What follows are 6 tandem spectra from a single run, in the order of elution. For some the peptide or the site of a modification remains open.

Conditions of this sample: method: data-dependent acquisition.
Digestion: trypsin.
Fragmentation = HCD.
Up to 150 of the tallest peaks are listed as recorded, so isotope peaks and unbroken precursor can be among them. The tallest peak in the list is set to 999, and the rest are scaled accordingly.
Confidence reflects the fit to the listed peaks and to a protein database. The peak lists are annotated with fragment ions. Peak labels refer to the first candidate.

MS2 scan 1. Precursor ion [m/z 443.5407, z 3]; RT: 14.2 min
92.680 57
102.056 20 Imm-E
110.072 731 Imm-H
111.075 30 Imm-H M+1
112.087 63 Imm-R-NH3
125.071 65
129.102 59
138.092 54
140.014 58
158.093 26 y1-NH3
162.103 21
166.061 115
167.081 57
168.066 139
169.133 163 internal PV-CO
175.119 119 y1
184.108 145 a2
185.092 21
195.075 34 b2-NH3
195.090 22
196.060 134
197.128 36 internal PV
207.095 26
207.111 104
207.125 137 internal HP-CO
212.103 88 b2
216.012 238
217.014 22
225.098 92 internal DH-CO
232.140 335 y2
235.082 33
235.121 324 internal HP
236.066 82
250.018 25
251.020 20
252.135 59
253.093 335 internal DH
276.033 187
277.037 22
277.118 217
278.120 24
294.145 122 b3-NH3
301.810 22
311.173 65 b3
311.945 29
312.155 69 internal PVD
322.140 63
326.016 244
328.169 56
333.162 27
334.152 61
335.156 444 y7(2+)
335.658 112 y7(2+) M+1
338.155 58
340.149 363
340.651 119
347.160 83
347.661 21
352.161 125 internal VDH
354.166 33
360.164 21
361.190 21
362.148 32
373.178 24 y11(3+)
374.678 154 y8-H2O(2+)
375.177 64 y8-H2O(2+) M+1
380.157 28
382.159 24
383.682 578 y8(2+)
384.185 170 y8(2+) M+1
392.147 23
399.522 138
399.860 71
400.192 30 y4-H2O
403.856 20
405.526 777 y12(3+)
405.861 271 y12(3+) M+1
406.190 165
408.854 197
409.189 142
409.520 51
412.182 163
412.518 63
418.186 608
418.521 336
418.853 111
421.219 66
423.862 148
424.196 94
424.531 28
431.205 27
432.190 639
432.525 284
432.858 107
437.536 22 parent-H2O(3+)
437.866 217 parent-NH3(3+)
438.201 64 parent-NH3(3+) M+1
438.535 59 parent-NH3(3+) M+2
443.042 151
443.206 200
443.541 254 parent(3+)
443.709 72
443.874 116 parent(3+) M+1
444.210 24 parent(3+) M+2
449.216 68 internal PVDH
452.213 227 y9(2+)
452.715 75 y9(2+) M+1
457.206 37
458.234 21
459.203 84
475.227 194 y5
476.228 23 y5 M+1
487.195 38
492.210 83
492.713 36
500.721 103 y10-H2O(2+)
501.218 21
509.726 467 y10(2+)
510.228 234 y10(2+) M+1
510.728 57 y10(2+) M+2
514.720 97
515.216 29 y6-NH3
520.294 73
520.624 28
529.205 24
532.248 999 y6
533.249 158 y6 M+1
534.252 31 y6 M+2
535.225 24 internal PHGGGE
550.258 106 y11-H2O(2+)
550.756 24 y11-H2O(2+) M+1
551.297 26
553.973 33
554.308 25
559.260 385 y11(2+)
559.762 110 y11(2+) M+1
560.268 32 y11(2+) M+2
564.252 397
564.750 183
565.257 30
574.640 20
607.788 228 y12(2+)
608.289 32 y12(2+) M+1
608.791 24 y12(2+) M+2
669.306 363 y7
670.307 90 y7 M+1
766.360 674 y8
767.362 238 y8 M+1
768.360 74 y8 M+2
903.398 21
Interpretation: NPVDHPHGGGEGR (secure)

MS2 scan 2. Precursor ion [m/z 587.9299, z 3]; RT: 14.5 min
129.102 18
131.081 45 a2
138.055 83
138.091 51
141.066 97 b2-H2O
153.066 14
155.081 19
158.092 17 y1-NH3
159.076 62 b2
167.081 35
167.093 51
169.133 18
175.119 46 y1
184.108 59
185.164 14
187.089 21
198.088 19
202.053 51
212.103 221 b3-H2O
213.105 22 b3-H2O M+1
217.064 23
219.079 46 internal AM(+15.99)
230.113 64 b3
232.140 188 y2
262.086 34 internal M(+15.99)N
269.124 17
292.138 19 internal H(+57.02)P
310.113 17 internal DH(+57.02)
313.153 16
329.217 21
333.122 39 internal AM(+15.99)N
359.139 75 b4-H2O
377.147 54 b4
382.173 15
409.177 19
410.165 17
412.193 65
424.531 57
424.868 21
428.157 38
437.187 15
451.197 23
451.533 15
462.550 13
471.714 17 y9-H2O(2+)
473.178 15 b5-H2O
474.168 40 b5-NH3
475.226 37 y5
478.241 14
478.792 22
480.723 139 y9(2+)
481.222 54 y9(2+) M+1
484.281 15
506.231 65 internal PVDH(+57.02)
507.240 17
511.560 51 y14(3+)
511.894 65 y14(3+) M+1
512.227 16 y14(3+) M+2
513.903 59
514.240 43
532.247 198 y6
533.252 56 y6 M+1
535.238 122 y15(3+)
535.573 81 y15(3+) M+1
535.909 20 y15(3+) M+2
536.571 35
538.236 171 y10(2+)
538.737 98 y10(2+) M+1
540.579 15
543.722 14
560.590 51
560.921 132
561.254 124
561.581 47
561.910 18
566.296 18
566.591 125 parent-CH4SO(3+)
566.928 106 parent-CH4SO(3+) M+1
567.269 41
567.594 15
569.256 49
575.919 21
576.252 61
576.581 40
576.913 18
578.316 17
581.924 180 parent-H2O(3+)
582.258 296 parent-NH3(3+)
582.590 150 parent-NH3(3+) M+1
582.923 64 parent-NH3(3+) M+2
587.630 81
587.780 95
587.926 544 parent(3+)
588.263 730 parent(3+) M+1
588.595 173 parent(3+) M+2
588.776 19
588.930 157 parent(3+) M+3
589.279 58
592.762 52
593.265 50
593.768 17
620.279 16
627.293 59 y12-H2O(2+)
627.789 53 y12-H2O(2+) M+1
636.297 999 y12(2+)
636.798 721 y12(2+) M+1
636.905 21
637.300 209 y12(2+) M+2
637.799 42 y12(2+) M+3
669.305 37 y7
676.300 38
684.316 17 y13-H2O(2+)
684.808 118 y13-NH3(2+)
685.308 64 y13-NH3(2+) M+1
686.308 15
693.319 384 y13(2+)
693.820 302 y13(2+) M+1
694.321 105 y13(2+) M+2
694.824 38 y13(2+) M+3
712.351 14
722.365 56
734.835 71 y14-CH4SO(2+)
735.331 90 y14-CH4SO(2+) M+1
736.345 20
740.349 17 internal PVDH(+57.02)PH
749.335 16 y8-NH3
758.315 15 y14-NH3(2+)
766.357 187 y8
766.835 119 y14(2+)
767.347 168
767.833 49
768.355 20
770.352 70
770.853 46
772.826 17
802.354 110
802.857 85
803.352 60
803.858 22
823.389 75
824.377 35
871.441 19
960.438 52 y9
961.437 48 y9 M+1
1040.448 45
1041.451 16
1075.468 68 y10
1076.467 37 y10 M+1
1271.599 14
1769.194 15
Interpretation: GTAM(+15.99)NPVDH(+57.02)PHGGGEGR (favoured)

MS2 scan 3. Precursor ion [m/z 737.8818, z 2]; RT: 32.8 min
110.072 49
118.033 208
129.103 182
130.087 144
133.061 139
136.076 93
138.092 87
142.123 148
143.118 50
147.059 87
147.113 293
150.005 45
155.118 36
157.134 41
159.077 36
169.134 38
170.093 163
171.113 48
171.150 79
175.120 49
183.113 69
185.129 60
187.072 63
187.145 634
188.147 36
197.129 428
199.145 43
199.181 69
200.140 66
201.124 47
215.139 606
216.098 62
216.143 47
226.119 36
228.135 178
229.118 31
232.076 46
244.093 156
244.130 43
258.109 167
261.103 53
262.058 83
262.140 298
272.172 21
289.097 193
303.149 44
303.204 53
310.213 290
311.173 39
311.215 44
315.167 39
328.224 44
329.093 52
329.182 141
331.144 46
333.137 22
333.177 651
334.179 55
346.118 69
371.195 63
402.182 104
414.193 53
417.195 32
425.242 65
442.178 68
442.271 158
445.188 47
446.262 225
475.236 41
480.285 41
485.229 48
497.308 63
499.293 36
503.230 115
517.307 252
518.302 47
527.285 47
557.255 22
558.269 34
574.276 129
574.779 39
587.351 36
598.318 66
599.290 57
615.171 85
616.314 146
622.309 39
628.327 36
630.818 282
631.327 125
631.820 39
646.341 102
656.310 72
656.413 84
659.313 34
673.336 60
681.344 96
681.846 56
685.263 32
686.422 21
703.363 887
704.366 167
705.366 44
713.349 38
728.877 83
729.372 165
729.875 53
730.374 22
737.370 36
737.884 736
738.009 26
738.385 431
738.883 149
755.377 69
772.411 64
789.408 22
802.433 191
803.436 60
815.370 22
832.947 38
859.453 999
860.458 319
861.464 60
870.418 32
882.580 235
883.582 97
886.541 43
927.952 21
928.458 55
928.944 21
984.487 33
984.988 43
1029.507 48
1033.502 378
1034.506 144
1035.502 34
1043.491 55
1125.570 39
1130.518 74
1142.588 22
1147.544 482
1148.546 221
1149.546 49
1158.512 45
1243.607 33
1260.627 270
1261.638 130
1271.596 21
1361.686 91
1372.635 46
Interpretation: not identified

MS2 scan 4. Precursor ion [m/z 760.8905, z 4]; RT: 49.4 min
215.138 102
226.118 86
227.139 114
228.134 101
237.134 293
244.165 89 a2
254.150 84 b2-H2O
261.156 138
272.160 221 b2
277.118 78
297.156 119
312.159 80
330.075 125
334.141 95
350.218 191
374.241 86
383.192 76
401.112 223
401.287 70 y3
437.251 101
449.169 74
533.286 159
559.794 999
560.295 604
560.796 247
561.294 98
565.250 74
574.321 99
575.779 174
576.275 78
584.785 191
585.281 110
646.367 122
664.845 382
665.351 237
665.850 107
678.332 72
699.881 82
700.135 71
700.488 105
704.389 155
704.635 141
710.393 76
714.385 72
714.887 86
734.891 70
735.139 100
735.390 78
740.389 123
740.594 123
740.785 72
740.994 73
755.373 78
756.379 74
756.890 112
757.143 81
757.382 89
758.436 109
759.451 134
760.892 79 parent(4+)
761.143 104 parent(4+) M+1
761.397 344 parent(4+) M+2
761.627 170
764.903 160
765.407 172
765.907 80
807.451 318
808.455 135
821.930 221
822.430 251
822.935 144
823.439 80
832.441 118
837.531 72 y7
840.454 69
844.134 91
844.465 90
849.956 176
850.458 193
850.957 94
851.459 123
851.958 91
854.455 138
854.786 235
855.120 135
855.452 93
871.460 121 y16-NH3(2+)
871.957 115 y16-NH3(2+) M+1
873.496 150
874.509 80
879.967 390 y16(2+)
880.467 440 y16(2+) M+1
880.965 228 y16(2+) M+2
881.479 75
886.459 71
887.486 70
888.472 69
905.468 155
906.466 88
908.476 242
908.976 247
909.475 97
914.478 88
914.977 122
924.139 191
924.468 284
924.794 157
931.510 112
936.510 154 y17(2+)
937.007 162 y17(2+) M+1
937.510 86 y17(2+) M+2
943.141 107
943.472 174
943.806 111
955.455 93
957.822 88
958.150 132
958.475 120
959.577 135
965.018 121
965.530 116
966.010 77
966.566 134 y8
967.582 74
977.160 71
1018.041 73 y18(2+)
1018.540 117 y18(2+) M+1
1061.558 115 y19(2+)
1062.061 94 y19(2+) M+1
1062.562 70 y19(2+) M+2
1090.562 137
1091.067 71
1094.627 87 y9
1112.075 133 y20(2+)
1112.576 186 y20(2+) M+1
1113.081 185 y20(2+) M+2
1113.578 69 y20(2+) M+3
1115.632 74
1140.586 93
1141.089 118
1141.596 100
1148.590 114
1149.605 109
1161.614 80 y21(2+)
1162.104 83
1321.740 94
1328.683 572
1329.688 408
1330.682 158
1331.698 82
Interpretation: (+57.02)-LTNGFEVTSYIGGEGHNLQEHSVILIR (outside chance); LTNGFE(+57.02)VTSYIGGEGHNLQEHSVILIR (outside chance)

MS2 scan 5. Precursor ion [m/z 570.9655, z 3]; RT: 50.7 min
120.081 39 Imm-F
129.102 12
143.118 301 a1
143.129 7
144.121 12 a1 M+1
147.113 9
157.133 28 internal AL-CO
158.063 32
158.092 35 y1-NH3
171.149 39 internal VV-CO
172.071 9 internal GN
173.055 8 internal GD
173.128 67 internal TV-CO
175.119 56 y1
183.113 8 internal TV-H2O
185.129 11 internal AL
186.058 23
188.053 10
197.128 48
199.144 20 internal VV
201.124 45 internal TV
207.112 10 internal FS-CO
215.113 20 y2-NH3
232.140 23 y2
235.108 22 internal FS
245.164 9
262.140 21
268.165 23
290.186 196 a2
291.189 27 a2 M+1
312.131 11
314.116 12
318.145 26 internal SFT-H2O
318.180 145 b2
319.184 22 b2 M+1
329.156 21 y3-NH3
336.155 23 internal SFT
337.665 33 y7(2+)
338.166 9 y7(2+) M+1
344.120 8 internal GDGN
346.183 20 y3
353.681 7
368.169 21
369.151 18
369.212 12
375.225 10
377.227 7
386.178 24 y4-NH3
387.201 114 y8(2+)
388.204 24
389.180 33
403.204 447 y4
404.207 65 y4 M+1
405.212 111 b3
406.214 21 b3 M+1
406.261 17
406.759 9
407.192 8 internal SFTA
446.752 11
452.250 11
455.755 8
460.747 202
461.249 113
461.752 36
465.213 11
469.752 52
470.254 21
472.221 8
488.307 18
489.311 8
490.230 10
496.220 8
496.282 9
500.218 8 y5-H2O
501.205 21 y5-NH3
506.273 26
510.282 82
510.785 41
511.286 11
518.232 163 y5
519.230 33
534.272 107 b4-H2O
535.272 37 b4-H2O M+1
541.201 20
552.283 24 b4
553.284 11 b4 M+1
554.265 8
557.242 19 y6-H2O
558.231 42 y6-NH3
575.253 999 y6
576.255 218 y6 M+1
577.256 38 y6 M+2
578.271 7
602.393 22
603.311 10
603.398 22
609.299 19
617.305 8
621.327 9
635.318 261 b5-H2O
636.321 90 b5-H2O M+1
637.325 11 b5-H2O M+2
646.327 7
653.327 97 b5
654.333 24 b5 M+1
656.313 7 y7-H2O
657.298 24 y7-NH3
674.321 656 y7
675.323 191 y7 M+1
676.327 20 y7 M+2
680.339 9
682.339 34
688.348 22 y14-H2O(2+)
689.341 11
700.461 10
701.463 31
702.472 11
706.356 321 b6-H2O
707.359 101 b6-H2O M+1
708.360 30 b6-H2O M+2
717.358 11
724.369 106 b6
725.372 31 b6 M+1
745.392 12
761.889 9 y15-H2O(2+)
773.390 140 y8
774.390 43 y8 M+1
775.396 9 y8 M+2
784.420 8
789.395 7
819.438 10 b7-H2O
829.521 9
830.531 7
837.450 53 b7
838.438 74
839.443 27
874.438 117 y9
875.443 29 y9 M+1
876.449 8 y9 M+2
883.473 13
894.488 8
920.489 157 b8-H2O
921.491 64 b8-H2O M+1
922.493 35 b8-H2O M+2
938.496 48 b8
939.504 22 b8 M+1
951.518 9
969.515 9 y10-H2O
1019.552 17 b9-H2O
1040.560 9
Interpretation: (+57.02)-IFSFTALTVVGDGNGR (favoured)

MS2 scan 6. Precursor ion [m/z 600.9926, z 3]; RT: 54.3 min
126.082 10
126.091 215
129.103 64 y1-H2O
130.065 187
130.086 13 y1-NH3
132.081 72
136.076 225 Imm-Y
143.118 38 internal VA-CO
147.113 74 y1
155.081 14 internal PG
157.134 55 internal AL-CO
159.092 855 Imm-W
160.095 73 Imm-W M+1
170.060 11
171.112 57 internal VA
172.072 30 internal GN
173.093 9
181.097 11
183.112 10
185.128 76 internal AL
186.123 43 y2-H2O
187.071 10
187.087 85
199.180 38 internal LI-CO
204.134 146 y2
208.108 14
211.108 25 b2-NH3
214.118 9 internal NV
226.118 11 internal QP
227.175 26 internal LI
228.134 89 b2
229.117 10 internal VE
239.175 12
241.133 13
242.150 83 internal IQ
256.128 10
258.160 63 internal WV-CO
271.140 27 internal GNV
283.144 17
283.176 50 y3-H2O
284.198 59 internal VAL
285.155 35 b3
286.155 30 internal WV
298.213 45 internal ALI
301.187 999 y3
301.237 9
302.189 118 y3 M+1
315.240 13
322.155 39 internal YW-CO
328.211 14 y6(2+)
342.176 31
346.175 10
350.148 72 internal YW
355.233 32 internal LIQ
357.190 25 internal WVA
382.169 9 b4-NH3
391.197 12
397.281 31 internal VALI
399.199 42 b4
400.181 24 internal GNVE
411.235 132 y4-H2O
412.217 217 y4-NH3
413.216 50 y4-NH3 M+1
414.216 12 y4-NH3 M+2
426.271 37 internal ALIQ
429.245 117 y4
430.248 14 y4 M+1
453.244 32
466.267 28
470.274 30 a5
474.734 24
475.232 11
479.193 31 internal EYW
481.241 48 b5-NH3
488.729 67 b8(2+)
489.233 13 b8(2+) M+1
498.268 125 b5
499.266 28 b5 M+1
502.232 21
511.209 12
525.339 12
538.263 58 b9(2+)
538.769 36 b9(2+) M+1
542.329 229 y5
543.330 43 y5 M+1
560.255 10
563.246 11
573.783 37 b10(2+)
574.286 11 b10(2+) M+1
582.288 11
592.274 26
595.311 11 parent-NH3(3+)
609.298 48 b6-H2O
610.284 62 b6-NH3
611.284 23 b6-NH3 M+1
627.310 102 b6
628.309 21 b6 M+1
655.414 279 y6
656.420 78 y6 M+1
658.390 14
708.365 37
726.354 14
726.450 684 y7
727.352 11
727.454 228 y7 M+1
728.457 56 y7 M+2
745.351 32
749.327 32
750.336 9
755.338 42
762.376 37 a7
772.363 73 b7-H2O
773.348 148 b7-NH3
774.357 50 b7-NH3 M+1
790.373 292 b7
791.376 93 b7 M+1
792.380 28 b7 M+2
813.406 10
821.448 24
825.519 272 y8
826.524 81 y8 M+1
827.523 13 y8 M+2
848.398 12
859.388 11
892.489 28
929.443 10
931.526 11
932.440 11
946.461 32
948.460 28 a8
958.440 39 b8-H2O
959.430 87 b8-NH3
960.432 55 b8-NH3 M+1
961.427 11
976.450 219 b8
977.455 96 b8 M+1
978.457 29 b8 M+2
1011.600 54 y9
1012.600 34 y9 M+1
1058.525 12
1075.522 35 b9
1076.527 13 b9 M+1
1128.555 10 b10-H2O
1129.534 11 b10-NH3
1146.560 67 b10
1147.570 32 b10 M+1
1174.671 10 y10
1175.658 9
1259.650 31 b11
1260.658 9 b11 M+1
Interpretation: (+42.01)-GKGNVEYWVALIQPGK (favoured); GK(+42.01)GNVEYWVALIQPGK (outside chance)